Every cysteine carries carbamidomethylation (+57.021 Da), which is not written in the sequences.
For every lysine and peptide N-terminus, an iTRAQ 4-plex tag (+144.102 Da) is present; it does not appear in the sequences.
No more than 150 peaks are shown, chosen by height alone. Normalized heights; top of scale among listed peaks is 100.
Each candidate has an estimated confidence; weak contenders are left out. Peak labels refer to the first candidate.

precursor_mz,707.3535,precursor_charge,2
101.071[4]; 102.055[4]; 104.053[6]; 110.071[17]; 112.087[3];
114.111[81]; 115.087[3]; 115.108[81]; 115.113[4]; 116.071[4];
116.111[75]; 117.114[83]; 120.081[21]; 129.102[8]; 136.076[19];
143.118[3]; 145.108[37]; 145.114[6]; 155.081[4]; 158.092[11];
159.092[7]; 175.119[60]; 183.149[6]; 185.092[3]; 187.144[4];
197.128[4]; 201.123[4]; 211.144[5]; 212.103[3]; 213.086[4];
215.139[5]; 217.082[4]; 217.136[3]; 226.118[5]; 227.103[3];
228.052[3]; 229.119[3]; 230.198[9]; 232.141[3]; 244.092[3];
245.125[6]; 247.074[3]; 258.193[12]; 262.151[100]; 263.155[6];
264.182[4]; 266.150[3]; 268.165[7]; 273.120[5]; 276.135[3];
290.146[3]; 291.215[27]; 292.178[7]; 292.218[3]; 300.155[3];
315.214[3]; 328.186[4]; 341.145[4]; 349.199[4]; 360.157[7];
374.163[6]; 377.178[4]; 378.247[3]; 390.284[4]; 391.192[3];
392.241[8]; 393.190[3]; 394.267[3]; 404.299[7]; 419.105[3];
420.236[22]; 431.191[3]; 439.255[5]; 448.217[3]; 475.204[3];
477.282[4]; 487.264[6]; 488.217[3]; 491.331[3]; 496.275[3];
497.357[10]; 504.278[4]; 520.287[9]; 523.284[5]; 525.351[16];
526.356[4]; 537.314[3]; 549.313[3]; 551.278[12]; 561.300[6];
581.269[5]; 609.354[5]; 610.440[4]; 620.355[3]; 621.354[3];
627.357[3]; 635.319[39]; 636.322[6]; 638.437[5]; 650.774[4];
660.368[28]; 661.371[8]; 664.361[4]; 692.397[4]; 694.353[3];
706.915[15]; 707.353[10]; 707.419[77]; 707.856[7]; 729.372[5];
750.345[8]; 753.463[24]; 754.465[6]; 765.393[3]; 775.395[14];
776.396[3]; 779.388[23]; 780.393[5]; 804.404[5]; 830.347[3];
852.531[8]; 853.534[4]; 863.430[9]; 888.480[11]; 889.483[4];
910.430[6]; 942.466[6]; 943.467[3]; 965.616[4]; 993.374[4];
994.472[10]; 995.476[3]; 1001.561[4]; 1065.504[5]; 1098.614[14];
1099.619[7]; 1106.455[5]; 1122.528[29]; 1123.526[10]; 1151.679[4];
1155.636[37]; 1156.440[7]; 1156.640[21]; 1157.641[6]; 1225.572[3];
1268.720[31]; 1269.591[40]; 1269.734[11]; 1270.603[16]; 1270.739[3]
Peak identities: 175.119 is y1 +R; 290.146 is y2 +D; 391.192 is y3 +T; 504.278 is y4 +L; 635.319 is y5 +M; 750.345 is y6 +D; 863.430 is y7 +L; 994.472 is y8 +M; 1065.504 is y9 +A; 1122.528 is y10 +G; 292.178 is b1 +F; 349.199 is b2 +G; 420.236 is b3 +A; 551.278 is b4 +M; 664.361 is b5 +L; 779.388 is b6 +D; 910.430 is b7 +M; 158.092 is y1-NH3; 273.120 is y2-NH3; 374.163 is y3-NH3; 264.182 is a1; 392.241 is a3; 523.284 is a4; 707.353 is parent^2+; 360.157 is int. MLD; 104.053 is imm(M); 112.087 is imm(R-NH3); 120.081 is imm(F); 145.108 is cleaved tag; 114.111 is reporter; 115.108 is reporter; 115.113 is reporter; 116.111 is reporter; 117.114 is reporter; 636.322 is y5 isotope; 707.856 is parent^2+ isotope; 780.393 is b6 isotope; 995.476 is y8 isotope; 1123.526 is y10 isotope
Top candidate: FGAMLDMLTDR
Posterior probability: 99%
Precursor error: +0.7 ppm
Bonds covered: 10 of 10
Taxon: Mus musculus
Order not fixed by the main ion series: none

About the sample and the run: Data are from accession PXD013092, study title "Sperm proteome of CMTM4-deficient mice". The sample was taken from Mus musculus. Experimental condition: material: sperm; itraq mix: Cmtm4 knockout and wild type. Cleaved with trypsin. Mass spectrometer: Q Exactive.